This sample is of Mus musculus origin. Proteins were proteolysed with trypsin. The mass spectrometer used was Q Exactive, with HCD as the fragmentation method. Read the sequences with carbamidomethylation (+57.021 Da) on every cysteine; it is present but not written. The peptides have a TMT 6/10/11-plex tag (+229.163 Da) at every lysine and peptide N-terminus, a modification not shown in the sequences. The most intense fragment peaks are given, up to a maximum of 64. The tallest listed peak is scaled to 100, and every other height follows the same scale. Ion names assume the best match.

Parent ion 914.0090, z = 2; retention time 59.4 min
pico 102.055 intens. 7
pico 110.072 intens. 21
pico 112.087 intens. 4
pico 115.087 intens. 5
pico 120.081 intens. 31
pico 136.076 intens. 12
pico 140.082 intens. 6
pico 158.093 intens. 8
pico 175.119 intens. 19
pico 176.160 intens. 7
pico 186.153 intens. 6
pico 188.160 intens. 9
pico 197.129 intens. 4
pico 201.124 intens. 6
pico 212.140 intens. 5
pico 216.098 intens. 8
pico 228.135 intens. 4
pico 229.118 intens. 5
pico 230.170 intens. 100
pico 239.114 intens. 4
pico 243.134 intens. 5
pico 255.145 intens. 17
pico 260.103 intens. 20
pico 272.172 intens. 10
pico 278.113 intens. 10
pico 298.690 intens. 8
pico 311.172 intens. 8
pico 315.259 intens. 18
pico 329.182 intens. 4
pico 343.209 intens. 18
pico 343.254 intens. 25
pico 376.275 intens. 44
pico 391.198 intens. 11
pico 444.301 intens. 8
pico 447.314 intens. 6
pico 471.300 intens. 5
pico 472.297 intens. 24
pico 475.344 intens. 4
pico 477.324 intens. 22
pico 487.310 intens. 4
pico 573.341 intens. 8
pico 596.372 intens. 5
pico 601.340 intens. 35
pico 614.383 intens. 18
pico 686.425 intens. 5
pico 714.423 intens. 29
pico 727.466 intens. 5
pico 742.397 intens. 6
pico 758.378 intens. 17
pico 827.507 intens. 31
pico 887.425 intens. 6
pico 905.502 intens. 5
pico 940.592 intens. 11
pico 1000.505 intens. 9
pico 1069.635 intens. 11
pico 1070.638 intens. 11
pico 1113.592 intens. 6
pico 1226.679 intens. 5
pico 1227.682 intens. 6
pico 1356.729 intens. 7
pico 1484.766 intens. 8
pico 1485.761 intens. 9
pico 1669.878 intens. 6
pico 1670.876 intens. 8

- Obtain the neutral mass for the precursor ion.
  From (m/z − 1.00728) × 2 we get 1826.003 Da.

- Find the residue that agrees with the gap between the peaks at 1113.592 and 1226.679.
  The peaks are 113.087 apart, matching leucine or isoleucine (L/I) with residue mass 113.084.

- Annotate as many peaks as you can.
  175.119 [y1]; 272.172 [y2]; 343.209 [y3]; 758.378 [y7]; 887.425 [y8]; 1000.505 [y9]; 1113.592 [y10]; 1226.679 [y11]; 1484.766 [y13]; 343.254 [b1]; 472.297 [b2]; 601.340 [b3]; 714.423 [b4]; 827.507 [b5]; 940.592 [b6]; 1069.635 [b7]; 158.093 [y1-NH3]; 255.145 [y2-NH3]; 315.259 [a1]; 444.301 [a2]; 573.341 [a3]; 686.425 [a4]; 905.502 [precursor-NH3 2+]; 216.098 [int. SQ]; 243.134 [int. EL]; 102.055 [immonium E]; 112.087 [immonium R-NH3]; 230.170 [whole tag]; 1070.638 [b7 isotope]; 1227.682 [y11 isotope]; 1485.761 [y13 isotope]

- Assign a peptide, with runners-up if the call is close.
  LEELLLEASQEAPR
Estimated probability: 99%